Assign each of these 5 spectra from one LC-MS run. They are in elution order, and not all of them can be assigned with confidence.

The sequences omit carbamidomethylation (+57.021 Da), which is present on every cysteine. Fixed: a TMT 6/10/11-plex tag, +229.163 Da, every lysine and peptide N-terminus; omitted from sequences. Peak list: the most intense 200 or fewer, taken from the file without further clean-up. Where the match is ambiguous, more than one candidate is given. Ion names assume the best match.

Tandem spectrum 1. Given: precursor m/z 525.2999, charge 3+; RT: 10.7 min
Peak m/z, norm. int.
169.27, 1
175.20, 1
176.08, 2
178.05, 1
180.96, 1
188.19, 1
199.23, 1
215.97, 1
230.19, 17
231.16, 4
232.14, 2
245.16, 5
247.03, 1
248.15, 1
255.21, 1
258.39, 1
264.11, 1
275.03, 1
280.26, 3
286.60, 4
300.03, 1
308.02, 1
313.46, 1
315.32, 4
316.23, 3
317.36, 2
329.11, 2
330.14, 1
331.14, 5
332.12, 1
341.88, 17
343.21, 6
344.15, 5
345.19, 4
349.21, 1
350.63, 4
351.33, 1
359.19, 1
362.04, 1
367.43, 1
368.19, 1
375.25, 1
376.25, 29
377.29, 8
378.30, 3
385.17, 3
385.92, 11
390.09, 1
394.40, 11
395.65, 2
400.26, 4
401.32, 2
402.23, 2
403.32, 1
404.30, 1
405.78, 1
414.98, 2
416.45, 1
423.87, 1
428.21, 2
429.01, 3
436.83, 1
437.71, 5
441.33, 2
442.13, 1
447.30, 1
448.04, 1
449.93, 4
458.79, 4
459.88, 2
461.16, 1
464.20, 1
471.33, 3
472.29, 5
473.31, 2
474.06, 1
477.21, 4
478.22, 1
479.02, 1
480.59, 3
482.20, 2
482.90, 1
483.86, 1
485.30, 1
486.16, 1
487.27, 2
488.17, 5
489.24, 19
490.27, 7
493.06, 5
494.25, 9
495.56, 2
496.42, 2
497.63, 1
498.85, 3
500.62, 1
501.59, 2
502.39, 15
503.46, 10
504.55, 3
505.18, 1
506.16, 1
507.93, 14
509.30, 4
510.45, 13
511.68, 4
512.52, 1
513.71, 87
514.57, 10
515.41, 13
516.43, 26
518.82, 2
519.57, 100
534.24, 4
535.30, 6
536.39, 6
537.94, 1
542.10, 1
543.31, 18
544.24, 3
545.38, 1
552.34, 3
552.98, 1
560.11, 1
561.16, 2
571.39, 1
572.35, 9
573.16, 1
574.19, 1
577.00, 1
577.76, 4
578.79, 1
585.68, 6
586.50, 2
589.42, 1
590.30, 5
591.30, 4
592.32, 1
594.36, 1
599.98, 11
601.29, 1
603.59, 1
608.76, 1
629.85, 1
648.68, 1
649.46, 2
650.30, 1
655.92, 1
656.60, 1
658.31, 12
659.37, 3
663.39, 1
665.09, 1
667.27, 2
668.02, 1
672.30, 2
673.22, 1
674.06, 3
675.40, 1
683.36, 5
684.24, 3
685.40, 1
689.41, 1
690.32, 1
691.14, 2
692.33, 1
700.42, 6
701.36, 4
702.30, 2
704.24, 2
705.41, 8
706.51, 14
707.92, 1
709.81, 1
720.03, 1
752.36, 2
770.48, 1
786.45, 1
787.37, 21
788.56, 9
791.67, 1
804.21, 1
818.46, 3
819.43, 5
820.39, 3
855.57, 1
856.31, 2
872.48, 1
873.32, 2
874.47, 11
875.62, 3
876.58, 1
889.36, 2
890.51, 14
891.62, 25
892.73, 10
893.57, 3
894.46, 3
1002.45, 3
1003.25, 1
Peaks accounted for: 376.25 y1; 489.24 y2; 572.35 y3; 700.42 y4; 458.79 y6(2+); 516.43 y7(2+); 658.31 b4; 874.47 b6; 1002.45 b7; 599.98 b9(2+); 471.33 y2-H2O; 683.36 y4-NH3; 515.41 a3; 394.40 y5(2+) or b5(2+); 543.31 b3 or b8(2+); 787.37 b5 or y5; 519.57 precursor-H2O(3+); 377.29 y1 isotope; 490.27 y2 isotope; 573.16 y3 isotope; 659.37 b4 isotope; 875.62 b6 isotope; 1003.25 b7 isotope
Top hit: ELADESQT(-h2o)LK
Reliability: highly likely
Calculated mass: 1572.8765 Da; Bonds covered: 6 of 9

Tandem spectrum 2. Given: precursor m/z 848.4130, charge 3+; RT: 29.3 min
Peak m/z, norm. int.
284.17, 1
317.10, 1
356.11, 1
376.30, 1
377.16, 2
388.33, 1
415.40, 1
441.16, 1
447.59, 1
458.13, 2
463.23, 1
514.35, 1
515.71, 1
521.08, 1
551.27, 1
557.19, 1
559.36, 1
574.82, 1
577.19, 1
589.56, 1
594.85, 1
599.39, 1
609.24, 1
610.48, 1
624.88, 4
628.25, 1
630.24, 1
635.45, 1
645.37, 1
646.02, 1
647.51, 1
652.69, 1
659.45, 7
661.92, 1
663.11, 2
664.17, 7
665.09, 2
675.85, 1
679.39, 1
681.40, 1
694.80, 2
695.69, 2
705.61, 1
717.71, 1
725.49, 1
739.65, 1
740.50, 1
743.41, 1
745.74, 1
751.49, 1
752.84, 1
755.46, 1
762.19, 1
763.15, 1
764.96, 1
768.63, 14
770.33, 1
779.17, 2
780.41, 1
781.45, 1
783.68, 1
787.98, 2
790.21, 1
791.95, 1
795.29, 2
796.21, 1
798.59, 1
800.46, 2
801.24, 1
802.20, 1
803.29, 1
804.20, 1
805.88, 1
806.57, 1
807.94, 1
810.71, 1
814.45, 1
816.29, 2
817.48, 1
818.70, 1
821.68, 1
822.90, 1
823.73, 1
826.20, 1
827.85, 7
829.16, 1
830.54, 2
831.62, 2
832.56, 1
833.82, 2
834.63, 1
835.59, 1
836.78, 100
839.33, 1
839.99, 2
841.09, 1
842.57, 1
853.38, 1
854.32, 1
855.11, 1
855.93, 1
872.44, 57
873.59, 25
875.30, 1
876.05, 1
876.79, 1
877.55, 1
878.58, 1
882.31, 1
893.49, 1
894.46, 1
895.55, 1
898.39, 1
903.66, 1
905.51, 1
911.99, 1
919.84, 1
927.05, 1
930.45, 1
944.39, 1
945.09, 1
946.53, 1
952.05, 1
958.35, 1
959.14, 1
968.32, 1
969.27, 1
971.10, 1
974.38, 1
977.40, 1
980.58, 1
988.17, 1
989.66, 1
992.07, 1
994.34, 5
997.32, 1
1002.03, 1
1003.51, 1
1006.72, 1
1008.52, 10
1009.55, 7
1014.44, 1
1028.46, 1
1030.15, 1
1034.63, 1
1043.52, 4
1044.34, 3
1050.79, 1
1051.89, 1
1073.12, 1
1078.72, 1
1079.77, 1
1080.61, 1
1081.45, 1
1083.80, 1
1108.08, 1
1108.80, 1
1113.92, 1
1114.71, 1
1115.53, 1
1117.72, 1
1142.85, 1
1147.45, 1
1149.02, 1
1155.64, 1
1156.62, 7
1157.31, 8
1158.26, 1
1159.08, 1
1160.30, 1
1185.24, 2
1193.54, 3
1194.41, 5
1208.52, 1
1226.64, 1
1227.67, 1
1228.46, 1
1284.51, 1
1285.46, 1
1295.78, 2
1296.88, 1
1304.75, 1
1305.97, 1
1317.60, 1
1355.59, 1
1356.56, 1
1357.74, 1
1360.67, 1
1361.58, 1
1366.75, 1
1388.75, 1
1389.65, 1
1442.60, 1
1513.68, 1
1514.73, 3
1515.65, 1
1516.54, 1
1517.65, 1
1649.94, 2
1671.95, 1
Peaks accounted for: 458.13 y4; 872.44 y8; 659.45 b10(2+); 836.78 b14(2+); 994.34 b17(2+); 1043.52 b18(2+); 1156.62 b20(2+); 873.59 y8 isotope
Top hit: SAYQTIDSAEAPADPFAVPEGR + a sodium ion in place of a proton (+21.982 Da) (site open)
Reliability: about even

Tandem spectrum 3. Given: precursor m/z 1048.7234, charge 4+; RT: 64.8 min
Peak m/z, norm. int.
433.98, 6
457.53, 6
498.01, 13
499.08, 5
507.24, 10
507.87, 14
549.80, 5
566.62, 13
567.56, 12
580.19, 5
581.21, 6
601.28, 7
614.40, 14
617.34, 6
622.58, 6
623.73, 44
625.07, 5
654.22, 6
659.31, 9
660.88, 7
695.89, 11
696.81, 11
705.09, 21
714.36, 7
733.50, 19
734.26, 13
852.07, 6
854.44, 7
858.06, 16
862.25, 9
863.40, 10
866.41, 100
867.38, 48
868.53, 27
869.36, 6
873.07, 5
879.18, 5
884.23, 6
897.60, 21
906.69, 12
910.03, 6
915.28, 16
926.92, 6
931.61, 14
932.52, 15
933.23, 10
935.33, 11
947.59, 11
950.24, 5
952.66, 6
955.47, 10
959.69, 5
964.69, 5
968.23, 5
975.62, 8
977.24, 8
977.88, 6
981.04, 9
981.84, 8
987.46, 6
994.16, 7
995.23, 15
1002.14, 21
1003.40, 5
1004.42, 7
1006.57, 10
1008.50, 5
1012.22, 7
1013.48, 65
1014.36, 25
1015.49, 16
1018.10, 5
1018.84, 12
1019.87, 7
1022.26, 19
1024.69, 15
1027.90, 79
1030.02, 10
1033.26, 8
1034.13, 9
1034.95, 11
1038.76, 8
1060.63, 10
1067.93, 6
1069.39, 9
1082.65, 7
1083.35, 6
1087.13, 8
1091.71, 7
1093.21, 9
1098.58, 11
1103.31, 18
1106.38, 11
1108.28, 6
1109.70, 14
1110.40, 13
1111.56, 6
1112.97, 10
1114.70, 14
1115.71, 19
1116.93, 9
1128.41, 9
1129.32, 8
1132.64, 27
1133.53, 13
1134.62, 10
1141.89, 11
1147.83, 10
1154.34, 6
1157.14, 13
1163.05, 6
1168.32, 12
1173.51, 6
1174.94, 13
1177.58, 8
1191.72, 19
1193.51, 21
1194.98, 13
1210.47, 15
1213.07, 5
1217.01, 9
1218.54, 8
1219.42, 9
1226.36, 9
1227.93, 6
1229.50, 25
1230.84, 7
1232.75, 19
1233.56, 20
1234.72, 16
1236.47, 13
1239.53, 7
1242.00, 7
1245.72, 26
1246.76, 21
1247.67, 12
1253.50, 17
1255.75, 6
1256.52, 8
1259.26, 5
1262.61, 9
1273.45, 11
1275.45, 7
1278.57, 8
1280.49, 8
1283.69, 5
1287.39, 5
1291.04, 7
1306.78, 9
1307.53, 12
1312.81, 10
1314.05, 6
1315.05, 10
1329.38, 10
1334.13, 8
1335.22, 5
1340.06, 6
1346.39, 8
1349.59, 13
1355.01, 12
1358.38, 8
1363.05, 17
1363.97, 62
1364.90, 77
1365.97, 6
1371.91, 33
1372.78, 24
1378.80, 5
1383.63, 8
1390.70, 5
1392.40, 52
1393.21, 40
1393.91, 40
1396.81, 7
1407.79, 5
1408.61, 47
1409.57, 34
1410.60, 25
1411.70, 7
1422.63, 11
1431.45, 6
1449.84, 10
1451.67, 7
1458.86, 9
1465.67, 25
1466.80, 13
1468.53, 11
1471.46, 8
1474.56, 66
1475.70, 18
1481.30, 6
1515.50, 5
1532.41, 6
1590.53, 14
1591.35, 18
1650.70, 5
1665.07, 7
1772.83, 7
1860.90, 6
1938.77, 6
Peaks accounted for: 654.22 y5; 866.41 y7; 1013.48 y8; 1233.56 y10; 1147.83 y19(2+); 1315.05 y22(2+); 1363.97 y23(2+); 1392.40 y24(2+); 659.31 b3; 932.52 b6; 1003.40 b7; 1132.64 b8; 1245.72 b9; 1408.61 b10; 1465.67 b11; 1114.70 b18(2+); 1371.91 b22(2+); 1390.70 b10-H2O; 867.38 y7 isotope; 1014.36 y8 isotope; 1133.53 b8 isotope; 1234.72 y10 isotope; 1246.76 b9 isotope; 1409.57 b10 isotope; 1466.80 b11 isotope
Top hit: WENTGDAELYGPFTSAQMQTWVSEGYFPDGVYCR as its M+1 isotope
Reliability: about even
Runners-up: WEN(deam)TGDAELYGPFTSAQMQTWVSEGYFPDGVYCR - less likely; WENTGDAELYGPFTSAQMQ(deam)TWVSEGYFPDGVYCR - less likely; WENTGDAELYGPFTSAQ(deam)MQTWVSEGYFPDGVYCR - less likely

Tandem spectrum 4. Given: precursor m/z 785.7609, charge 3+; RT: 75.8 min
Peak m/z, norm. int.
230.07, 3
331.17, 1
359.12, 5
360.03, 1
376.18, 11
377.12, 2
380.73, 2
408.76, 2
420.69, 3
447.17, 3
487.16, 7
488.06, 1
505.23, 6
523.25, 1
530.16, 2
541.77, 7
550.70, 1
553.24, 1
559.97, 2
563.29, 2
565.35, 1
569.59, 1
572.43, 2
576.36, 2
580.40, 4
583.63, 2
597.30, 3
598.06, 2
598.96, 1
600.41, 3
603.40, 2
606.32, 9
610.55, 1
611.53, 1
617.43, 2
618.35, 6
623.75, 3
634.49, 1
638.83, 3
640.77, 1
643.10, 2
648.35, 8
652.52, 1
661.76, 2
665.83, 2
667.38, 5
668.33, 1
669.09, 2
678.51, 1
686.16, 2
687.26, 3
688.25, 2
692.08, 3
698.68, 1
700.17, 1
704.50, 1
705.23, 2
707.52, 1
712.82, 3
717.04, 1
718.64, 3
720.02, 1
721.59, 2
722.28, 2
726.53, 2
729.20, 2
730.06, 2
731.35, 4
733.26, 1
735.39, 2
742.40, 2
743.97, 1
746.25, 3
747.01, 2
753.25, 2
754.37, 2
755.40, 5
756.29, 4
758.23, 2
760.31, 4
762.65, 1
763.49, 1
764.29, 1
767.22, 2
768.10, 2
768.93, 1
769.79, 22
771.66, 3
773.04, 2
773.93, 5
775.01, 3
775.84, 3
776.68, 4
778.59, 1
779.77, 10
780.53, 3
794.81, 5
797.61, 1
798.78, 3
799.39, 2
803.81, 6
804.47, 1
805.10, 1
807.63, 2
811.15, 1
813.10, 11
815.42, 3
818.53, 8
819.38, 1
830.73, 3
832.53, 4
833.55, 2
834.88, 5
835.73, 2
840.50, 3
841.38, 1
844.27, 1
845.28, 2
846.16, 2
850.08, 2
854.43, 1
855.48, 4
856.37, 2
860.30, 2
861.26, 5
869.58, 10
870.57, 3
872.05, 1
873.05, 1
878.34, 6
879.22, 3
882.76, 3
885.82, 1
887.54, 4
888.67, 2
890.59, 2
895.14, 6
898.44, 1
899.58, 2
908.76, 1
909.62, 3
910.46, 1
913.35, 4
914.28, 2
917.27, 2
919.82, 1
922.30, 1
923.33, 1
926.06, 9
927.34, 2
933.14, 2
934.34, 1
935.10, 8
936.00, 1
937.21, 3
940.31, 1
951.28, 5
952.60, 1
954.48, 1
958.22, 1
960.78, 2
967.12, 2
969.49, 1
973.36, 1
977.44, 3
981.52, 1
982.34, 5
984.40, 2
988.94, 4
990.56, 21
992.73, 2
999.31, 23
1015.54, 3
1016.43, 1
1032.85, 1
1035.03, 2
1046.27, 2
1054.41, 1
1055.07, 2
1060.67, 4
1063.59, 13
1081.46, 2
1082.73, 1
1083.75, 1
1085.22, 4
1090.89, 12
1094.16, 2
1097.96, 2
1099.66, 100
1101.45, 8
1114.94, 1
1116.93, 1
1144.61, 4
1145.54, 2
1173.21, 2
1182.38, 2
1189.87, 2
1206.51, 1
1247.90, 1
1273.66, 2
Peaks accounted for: no assignments
Top hit: unidentified

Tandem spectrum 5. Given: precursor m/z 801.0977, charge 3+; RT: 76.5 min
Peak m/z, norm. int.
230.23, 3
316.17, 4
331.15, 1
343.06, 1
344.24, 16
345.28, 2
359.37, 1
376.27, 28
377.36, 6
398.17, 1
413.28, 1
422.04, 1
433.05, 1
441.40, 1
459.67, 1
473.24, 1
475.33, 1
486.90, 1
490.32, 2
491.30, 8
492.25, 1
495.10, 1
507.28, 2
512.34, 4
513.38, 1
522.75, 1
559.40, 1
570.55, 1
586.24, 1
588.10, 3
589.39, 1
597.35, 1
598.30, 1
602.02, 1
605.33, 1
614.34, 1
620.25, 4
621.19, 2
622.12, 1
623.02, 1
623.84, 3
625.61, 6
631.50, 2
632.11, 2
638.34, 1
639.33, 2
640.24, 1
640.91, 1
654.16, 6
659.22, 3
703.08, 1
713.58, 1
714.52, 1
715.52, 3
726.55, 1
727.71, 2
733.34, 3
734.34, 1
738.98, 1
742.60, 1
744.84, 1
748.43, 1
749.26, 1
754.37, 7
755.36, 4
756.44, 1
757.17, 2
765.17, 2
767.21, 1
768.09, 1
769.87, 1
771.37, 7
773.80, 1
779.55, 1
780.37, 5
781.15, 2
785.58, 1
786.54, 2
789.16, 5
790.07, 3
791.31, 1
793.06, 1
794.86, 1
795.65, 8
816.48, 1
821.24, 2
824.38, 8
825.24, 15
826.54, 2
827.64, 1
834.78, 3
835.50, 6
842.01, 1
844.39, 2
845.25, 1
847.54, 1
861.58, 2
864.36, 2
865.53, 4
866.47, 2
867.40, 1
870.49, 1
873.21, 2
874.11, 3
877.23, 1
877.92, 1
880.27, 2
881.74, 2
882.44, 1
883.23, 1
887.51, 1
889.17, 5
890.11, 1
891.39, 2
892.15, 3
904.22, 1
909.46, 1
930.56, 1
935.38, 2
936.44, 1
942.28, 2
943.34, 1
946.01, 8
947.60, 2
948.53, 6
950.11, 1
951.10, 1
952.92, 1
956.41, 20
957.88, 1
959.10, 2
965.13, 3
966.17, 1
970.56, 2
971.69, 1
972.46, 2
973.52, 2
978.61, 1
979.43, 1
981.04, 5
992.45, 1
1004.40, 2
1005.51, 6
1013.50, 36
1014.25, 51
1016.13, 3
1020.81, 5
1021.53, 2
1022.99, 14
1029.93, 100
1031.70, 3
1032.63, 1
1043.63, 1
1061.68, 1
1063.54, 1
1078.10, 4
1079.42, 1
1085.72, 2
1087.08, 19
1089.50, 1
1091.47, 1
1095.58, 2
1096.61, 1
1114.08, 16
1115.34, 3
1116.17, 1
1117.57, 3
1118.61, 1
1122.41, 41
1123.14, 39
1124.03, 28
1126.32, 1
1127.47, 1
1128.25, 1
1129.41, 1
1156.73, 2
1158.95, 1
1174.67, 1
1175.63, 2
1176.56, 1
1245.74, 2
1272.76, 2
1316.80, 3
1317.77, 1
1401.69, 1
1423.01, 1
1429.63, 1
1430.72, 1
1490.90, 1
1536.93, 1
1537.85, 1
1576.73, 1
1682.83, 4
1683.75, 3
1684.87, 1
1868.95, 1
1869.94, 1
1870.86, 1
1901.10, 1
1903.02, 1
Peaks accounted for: no assignments
Top hit: unidentified

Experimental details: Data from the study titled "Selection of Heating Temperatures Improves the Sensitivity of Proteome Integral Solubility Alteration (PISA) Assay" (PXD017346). Sample source (organism): Homo sapiens. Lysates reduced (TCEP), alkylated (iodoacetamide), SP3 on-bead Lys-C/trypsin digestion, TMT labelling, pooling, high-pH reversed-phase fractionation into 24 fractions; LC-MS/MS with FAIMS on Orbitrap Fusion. Sample details: material: cell line lysate. Proteolysis: trypsin. Mass spectrometer: Orbitrap Fusion. Fragmentation method: CID. Fragment m/z values are accurate only to about 0.5.